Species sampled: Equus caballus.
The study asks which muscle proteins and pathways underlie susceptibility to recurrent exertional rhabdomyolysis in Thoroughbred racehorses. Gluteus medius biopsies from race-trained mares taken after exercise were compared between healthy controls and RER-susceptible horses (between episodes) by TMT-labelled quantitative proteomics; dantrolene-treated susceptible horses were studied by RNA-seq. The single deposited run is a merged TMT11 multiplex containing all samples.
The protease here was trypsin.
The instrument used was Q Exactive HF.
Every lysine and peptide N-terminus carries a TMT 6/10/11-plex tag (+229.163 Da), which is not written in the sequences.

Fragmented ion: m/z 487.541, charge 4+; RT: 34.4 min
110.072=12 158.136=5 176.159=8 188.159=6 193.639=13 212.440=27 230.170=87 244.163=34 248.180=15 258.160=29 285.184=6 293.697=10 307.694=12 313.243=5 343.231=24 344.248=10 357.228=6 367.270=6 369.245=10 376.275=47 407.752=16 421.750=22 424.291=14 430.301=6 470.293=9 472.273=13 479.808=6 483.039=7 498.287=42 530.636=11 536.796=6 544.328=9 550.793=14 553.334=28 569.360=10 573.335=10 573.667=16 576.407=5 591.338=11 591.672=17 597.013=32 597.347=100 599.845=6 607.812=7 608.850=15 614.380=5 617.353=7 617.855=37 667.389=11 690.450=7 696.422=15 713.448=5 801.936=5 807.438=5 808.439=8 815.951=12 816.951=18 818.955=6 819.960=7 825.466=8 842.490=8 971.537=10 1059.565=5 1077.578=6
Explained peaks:
* 230.17 = whole tag
* 376.28 = y1+
* 498.29 = b2-NH3+
* 617.86 = y6++
* 258.16 = b2++
* 553.33 = y5++
* 421.75 = b5++
* 608.85 = y6-H2O++
* 696.42 = b4-NH3+
* 424.29 = y3++
* 550.79 = b7++
* 193.64 = b1++
* 307.69 = b3++
* 667.39 = y7++
* 971.54 = b6+
* 544.33 = y5-H2O++
* 825.47 = b5-NH3+
* 842.49 = b5+
* 607.81 = b8++
* 483.04 = prec-H2O++++
* 357.23 = b4++
* 367.27 = y2++
* 479.81 = y4-H2O++
* 614.38 = b3+
* 713.45 = b4+
Top candidate: REVVEEENKK
Estimated confidence: 99%
Calculated mass: 1946.1405 Da
Explained intensity: 47%
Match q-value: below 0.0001
Species: Equus caballus
Neutral mass: 1946.135 Da
Residues whose order the peaks leave open: none